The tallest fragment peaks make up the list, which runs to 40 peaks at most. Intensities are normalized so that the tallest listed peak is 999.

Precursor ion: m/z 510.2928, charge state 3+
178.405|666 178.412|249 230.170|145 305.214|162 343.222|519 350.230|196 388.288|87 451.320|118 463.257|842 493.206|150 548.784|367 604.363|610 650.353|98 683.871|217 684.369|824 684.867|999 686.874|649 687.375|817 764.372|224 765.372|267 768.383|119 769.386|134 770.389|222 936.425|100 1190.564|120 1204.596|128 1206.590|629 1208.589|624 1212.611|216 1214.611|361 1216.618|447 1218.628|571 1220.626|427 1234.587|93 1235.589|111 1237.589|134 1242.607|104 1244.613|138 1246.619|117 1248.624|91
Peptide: unknown
Precursor neutral mass: 1527.857 Da

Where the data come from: Sample origin: Homo sapiens. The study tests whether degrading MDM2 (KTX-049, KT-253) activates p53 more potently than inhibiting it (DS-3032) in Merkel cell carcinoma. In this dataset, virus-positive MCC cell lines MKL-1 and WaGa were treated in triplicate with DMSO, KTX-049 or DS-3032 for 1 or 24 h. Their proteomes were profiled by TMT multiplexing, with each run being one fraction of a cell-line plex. Proteins were proteolysed with trypsin. Spectra were acquired by HCD fragmentation; the instrument was Orbitrap Fusion Lumos.